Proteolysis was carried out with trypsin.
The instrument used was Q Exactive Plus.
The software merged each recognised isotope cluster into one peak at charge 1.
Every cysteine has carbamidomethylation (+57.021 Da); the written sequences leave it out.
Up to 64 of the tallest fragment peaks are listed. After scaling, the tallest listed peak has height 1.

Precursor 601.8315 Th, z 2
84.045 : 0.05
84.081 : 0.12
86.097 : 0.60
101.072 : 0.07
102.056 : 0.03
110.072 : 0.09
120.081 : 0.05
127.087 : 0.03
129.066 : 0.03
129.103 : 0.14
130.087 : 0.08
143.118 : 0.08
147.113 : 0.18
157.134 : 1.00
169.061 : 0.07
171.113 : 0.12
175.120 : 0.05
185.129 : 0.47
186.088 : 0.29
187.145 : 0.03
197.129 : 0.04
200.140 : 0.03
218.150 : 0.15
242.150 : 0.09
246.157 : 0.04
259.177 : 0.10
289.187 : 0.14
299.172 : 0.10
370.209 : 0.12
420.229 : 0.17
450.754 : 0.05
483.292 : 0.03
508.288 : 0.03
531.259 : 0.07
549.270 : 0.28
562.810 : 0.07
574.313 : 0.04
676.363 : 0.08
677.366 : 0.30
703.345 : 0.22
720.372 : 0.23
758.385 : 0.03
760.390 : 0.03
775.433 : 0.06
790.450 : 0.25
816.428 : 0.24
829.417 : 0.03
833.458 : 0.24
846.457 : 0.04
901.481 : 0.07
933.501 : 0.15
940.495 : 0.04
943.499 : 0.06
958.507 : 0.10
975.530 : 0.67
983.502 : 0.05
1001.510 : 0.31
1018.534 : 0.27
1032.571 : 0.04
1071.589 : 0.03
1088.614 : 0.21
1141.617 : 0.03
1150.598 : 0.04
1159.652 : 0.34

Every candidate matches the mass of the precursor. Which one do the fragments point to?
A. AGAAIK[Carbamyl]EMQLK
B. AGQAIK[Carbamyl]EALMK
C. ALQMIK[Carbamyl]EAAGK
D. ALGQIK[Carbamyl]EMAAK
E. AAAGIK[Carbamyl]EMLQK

Candidate D. Matched ions (b and y): 2 for A, 2 for B, 3 for C, 12 for D and 1 for E.

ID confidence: good, 90%
Explained peaks: E-H2O immonium 84.045; K-NH3 immonium 84.081; L/I immonium 86.097; Q immonium 101.072; E immonium 102.056; y1-H2O 129.103; y1-NH3 130.087; internal LG-CO 143.118; y1 147.113; a2 157.134; internal LG 171.113; b2 185.129; internal GQ 186.088; y2-H2O 200.140; y2 218.150; b3 242.150; y3 289.187; internal LGQ 299.172; b4 370.209; y4 420.229; b5 483.292; y5-H2O 531.259; y5 549.270; y6-NH3 703.345; y6 720.372; y7-NH3 816.428; y7 833.458; y8-H2O 943.499; y9-NH3 1001.510; y9 1018.534